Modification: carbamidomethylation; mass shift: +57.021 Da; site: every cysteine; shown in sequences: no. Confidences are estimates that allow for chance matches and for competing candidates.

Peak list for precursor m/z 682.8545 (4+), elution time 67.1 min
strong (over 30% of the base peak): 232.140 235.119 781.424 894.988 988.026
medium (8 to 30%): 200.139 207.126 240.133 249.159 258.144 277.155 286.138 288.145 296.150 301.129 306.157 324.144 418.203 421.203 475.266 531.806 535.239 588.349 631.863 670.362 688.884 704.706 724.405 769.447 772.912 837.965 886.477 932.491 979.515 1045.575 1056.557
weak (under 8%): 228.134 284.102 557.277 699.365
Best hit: N(deam)GIYAPHWNINANSLLYVIRGEGR
Est. probability: 0.95
Other possibilities: none
Mods: deamidation on N1
Monoisotopic mass: 2727.3881 Da
Explained intensity: 89%
Cleavages seen: 14 of 23
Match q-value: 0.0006
Precursor neutral mass: 2727.389 Da
Residues the ladder does not order: N1-I3, Y4-P6, Y17-R20, G21-E22, G23-R24
Assigned peaks: y(2)+ = 232.140, y(4)+ = 418.203, y(8)++ = 475.266, y(9)++ = 531.806, y(10)++ = 588.349, y(11)++ = 631.863, y(12)++ = 688.884, y(13)++ = 724.405, y(14)++ = 781.424, y(15)++ = 837.965, y(16)++ = 894.988, y(17)++ = 988.026, y(18)++ = 1056.557, y(18)+++ = 704.706, b(3)+ = 286.138, y(5)-NH3+ = 557.277, y(6)-NH3+ = 670.362, y(8)-NH3+ = 932.491, y(9)-NH3+ = 1045.575, y(14)-NH3++ = 772.912, y(16)-NH3++ = 886.477, y(17)-NH3++ = 979.515, a(3)+ = 258.144, internal-NI-CO = 200.139, internal-NI = 228.134, internal-PH = 235.119, internal-IY-CO = 249.159, internal-IY = 277.155, internal-HW-CO = 296.150, internal-WN = 301.129, internal-APH = 306.157, internal-HW = 324.144, internal-PHWN = 535.239

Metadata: Enzyme used for proteolysis: trypsin. Note that fragmentation was by HCD.